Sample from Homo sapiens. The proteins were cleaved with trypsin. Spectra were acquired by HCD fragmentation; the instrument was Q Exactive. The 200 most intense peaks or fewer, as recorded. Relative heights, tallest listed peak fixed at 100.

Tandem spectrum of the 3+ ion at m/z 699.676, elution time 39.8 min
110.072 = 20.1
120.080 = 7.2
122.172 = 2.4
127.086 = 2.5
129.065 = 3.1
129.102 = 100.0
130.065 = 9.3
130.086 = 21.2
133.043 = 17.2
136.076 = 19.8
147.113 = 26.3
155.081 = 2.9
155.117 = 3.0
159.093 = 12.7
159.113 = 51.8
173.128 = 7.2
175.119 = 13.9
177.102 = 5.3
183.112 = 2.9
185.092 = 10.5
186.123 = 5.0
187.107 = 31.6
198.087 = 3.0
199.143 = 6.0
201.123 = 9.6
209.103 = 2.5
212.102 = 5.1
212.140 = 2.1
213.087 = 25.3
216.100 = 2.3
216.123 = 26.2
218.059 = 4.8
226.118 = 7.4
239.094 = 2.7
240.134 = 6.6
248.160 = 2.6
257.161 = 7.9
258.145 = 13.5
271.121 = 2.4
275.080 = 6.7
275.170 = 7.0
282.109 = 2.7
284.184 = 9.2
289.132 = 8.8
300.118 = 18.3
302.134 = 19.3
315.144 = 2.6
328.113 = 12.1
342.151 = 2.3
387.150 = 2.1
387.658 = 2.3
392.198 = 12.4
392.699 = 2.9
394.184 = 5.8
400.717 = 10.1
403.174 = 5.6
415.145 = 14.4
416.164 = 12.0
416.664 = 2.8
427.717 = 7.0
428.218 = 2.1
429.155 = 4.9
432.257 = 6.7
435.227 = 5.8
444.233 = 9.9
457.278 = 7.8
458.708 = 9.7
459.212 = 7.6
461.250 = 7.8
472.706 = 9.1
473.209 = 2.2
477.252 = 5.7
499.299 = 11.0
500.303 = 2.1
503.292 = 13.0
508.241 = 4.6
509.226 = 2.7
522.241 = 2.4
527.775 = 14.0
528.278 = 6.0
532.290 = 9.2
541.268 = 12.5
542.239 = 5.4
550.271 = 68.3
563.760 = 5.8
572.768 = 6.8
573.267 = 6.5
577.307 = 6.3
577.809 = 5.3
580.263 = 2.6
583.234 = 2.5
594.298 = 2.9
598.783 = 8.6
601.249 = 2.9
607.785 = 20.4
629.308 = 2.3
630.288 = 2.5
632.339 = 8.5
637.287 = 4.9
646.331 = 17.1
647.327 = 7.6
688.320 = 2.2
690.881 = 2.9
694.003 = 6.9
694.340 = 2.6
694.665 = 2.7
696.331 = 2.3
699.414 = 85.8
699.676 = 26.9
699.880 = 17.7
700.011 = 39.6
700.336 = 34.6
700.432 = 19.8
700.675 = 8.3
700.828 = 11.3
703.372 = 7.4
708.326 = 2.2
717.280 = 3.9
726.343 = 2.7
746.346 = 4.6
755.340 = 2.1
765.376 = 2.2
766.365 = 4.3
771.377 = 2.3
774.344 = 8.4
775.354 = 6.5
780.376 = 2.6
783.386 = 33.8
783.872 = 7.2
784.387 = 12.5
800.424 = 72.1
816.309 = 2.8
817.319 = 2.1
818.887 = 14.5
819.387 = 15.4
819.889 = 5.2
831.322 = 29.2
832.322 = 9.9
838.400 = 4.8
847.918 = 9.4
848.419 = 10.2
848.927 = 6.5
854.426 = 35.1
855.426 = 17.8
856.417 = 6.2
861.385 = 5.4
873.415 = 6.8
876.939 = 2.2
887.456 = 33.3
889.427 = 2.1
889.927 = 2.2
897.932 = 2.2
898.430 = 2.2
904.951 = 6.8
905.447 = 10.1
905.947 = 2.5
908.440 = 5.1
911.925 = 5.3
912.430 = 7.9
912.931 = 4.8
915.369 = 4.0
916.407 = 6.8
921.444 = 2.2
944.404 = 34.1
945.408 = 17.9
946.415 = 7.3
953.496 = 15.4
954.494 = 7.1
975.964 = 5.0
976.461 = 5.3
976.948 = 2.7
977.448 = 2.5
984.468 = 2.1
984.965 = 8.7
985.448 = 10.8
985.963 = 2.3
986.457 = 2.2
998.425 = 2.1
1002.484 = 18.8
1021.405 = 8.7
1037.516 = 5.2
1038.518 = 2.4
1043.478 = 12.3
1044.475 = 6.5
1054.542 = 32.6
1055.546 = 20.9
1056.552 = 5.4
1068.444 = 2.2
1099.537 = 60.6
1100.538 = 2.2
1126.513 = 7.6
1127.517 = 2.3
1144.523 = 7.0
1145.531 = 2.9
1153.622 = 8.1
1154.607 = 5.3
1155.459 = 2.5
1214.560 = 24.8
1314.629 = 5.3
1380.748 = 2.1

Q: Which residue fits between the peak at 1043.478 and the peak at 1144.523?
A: That is a gap of 101.045, so it matches threonine (T) (residue mass 101.048).

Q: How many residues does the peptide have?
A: Peptide length = 20 residues.

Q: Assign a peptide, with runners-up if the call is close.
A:
* KC[Carbamidomethyl]GGPGC[Carbamidomethyl]GGLVTVAHNAWQK - 0.99

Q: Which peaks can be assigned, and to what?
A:
147.11	y1
275.17	y2
461.25	y3
532.29	y4
646.33	y5
783.39	y6
392.20	y6++
854.43	y7
427.72	y7++
953.50	y8
477.25	y8++
1054.54	y9
527.78	y9++
1153.62	y10
577.31	y10++
1380.75	y13
690.88	y13++
847.92	y16++
904.95	y18++
984.97	y19++
289.13	b2
403.17	b4
717.28	b7
387.66	b8++
831.32	b9
416.16	b9++
944.40	b10
472.71	b10++
1043.48	b11
522.24	b11++
1144.52	b12
572.77	b12++
1314.63	b14
726.34	b15++
818.89	b17++
911.93	b18++
975.96	b19++
129.10	y1-H2O
130.09	y1-NH3
257.16	y2-H2O
258.15	y2-NH3
629.31	y5-NH3
766.37	y6-NH3
1037.52	y9-NH3
271.12	b2-H2O
1126.51	b12-H2O
563.76	b12-H2O++
916.41	a10
694.00	p-NH3+++
699.68	p+++
212.10	int(GGP)
275.08	int(C[Carbamidomethyl]GG)
394.18	int(AHNA)
429.16	int(PGC[Carbamidomethyl]GG)
509.23	int(HNAW)
542.24	int(PGC[Carbamidomethyl]GGL)
110.07	immonium H
133.04	immonium C(cam)
159.09	immonium W
392.70	y6++ iso1
416.66	b9++ iso1
428.22	y7++ iso1
473.21	b10++ iso1
528.28	y9++ iso1
573.27	b12++ iso1
577.81	y10++ iso1
694.34	p-NH3+++ iso1
700.01	p+++ iso1
784.39	y6 iso1
819.39	b17++ iso1
819.89	b17++ iso2
832.32	b9 iso1
848.42	y16++ iso1
848.93	y16++ iso2
855.43	y7 iso1
905.45	y18++ iso1
905.95	y18++ iso2
912.43	b18++ iso1
912.93	b18++ iso2
945.41	b10 iso1
946.42	b10 iso2
954.49	y8 iso1
976.46	b19++ iso1
1038.52	y9-NH3 iso1
1044.48	b11 iso1
1055.55	y9 iso1
1056.55	y9 iso2
1127.52	b12-H2O iso1
1145.53	b12 iso1

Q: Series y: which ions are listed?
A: y1, y2, y3, y4, y5, y6, y7, y8, y9, y10, y13, y16, y18 and y19.

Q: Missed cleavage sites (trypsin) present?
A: 1 left uncut: after K1.

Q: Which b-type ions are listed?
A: b2, b4, b7, b8, b9, b10, b11, b12, b14, b15, b17, b18 and b19.